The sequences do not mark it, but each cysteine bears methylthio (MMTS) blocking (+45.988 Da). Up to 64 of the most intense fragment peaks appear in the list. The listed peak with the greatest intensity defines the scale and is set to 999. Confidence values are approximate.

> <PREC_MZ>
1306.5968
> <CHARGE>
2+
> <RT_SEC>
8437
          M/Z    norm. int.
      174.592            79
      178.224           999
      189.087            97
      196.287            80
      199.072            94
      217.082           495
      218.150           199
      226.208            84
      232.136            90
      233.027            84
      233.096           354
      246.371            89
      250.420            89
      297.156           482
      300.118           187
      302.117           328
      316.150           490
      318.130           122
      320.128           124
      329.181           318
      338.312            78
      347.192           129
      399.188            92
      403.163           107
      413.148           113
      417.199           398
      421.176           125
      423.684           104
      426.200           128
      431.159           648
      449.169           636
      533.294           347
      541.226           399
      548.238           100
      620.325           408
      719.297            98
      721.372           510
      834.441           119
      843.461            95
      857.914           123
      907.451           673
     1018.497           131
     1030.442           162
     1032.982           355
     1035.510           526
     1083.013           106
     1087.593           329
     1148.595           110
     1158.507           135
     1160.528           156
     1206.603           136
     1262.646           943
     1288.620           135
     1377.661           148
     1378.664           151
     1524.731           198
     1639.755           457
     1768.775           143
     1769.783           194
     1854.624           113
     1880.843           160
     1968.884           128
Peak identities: {"internal-TS": 189.087, "internal-SE-H2O": 199.072, "internal-SE": 217.082, "y2": 218.150, "b2": 233.096, "internal-PAQ": 297.156, "internal-TSE-H2O": 300.118, "b3-H2O": 302.117, "internal-SEV": 316.150, "internal-TSE": 318.130, "b3": 320.128, "y3-H2O": 329.181, "y3": 347.192, "internal-TSEV": 417.199, "a4": 421.176, "internal-PAQE": 426.200, "b4-H2O": 431.159, "b4": 449.169, "y5": 533.294, "internal-PAQED": 541.226, "b5": 548.238, "y6": 620.325, "y7": 721.372, "y8": 907.451, "y19 2+": 1032.982, "y9": 1035.510, "y10": 1148.595, "y12": 1262.646, "y13": 1377.661, "y13 iso1": 1378.664, "y14": 1524.731, "y15": 1639.755}
Top hit: MTSEVPAQEDFDGGIQWTSSVEAK - 99%
Modified residues: none
Theoretical neutral mass: 2611.1748 Da
Precursor mass error: +1.6 ppm
Share of listed intensity explained: 70%
Cleavages seen: 16 of 23
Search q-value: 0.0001
From protein: Probable ATP-dependent RNA helicase DDX52 (Ddx52, Q8K301)
Residues: 93-116
Residues the ladder does not order: M1-T2, P6-E9, S20-V21, A23-K24

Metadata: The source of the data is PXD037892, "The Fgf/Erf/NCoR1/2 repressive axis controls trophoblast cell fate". Species of origin: Mus musculus. Experimental condition: strain: TSGFP trophoblast stem cell line; material: trophoblast stem cells; genotype: Tbl1x-3xFlag overexpression; treatment: PD0325901; dose: 3 µM; extract: anti-FLAG co-immunoprecipitation of nuclear extract, on-bead digest; method: Orbitrap Fusion Lumos. Enzymatic digestion was performed using trypsin. Fragmentation mode: HCD.